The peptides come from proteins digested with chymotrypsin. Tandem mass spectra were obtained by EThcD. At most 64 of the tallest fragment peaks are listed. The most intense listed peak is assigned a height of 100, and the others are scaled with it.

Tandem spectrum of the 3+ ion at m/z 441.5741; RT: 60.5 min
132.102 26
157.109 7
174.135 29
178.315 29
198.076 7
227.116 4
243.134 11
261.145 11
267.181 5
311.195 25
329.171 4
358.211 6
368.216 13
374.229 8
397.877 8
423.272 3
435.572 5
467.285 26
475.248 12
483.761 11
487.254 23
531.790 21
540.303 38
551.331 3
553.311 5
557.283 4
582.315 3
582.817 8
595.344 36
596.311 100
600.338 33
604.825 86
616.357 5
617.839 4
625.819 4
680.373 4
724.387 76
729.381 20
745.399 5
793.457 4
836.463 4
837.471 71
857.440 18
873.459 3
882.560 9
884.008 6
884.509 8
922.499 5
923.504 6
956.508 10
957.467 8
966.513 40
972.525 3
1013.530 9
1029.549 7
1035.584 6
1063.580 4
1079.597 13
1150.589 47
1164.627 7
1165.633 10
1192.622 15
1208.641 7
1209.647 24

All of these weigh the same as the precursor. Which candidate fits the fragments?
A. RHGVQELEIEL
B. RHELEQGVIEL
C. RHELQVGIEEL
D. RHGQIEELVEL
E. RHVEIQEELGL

A, i.e. RHGVQELEIEL.

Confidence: 99%
Peak assignments:
132.102: y1
174.135: c1
243.134: y2-18
261.145: y2
311.195: c2
358.211: z3
368.216: c3
374.229: y3
435.572: precursor-18^3+
467.285: c4
475.248: b8^2+
483.761: c8^2+
487.254: z4
531.790: b9^2+
540.303: c9^2+
595.344: c5
596.311: b10^2+
600.338: z5
604.825: c10^2+
616.357: y5
724.387: c6
729.381: z6
745.399: y6
836.463: c7-1
837.471: c7
857.440: z7
873.459: y7
956.508: z8
966.513: c8
972.525: y8
1013.530: z9
1029.549: y9
1079.597: c9
1150.589: z10
1208.641: c10